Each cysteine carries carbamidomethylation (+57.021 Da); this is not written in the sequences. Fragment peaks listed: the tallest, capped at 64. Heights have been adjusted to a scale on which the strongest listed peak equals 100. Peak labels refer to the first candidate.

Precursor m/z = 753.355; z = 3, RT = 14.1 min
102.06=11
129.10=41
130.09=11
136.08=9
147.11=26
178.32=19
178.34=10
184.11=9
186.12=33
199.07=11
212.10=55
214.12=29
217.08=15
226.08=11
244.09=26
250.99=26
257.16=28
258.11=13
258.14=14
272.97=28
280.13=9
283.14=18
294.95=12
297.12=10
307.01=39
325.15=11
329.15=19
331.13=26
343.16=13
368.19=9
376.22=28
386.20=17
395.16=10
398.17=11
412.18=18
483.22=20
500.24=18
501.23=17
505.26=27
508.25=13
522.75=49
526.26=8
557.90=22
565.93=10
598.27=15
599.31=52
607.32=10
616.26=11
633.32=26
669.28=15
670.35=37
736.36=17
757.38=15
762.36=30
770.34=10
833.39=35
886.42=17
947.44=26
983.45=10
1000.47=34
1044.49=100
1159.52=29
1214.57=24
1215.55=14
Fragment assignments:
y1 +K	147.11
y3 +TQ	376.22
y4 +E	505.26
y5 +Q	633.32
y6 +E	762.36
y7 +A	833.39
y8 +N	947.44
y9 +P	1044.49
y9 2+	522.75
y10 +D	1159.52
b3 +AGK	257.16
b4 +E	386.20
b5 +N	500.24
b6 +V	599.31
b7 +A	670.35
b8 +S	757.38
b9 +E	886.42
b10 +N	1000.47
b12 +VD	1214.57
y1-H2O	129.10
y1-NH3	130.09
y2-NH3	258.14
b4-H2O	368.19
b5-NH3	483.22
b10-NH3	983.45
PN-CO internal	184.11
GK internal	186.12
SE-H2O internal	199.07
PN internal	212.10
NV internal	214.12
SE internal	217.08
EN-H2O internal	226.08
EN internal	244.09
EQ internal	258.11
PNA internal	283.14
ENV-H2O internal	325.15
NVD internal	329.15
SEN internal	331.13
ENV internal	343.16
DPNA internal	398.17
PNAE internal	412.18
PNAEQE internal	669.28
immonium E	102.06
Best hit: AGKENVASENVDPNAEQETQK (99%)
Mods: none
Chemical formula: C91H148N28O39
Monoisotopic mass: 2257.0458 Da
Backbone bonds with an ion: 17 of 20

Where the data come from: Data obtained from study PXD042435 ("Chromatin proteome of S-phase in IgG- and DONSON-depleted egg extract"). Sample organism: Xenopus laevis. Sample details: material: egg extract replicating chromatin; fraction: band 08. Proteins were subjected to digestion with trypsin. These spectra were measured on Orbitrap Fusion Lumos.